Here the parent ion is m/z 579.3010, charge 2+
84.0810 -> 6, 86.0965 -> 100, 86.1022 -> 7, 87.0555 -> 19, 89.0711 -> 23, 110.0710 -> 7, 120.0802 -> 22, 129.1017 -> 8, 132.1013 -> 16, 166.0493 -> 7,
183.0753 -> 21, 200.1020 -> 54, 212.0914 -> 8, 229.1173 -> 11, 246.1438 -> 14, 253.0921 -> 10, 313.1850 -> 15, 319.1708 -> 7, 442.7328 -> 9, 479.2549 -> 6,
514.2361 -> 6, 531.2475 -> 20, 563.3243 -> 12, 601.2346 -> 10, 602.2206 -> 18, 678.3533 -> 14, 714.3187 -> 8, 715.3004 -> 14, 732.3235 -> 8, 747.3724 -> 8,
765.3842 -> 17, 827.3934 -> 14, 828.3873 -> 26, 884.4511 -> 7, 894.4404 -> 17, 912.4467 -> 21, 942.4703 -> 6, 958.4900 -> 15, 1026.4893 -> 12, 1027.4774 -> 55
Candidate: AQIIHDSFNL (confidence 99%)
Modified residues: none
Monoisotopic mass: 1156.5877 Da
Intensity explained: 72%
Cleavages seen: 8 of 9
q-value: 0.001
From protein: Aminopeptidase N (Anpep, P97449)
Position in protein: 658-667
Neutral mass: 1156.587 Da
Specificity: one end was not made by the enzyme
Fragment matches:
  86.10 Imm-L/I
  87.06 Imm-N
  110.07 Imm-H
  120.08 Imm-F
  132.10 y1
  183.08 b2-17
  200.10 b2
  229.12 y2-17
  246.14 y2
  253.09 int. HD
  313.19 b3
  479.25 int. IIHD
  563.32 b5
  678.35 b6
  714.32 y6-18
  715.30 y6-17
  732.32 y6
  747.37 b7-18
  765.38 b7
  827.39 y7-18
  828.39 y7-17
  884.45 a8
  894.44 b8-18
  912.45 b8
  958.49 y8
  1026.49 b9

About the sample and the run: The sample: strain: C57BL/6J; material: feces; treatment: 20% casein protein diet. The protease used was trypsin. For these measurements the instrument was Q Exactive HF and fragmentation was done by HCD.